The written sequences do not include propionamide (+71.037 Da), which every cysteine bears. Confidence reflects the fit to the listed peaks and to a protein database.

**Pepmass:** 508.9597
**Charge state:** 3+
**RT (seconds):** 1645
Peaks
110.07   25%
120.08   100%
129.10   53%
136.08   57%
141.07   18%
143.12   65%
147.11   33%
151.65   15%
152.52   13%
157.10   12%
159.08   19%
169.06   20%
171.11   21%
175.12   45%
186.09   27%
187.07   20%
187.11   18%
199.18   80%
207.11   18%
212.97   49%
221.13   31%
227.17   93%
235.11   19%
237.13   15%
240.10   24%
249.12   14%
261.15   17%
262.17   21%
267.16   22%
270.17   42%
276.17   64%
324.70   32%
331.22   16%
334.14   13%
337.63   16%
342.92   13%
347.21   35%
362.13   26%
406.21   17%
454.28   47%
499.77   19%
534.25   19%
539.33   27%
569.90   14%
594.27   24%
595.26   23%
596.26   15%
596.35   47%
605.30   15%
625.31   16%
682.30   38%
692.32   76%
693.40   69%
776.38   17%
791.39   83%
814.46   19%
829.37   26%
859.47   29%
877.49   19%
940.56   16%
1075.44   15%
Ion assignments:
y1 +R 175.12
y5 539.33
y5(2+) 270.17
y6 +G 596.35
y7 +P 693.40
y7(2+) 347.21
y9 +PS 877.49
b4 454.28
b5(2+) +P 276.17
b6(2+) +P 324.70
y9-H2O 859.47
b2-NH3(2+) 120.08
b5-H2O(2+) 267.16
b8-H2O 814.46
Putative peptide: VRPTPPPSPGPAVPR
Assignment confidence: 99%
Not ruled out: none
Monoisotopic mass: 1523.8572 Da; Mass error: +0.0 ppm; Bond coverage: 7 of 14; Protein match: Taperin (TPRN, G3MWU7); Protein positions: 217-231; Species: Bos taurus; Residues the ladder does not order: V1-T4, P7-S8, P11-P14

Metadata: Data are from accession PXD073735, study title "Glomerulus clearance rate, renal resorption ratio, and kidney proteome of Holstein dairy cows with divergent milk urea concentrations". Source organism: Bos taurus. Recorded for this sample: strain: German Holstein; material: kidney cortex and medulla; medium: total mixed ration, 15% crude protein. The digestion used trypsin. The experiment used Q Exactive HF as its mass spectrometer.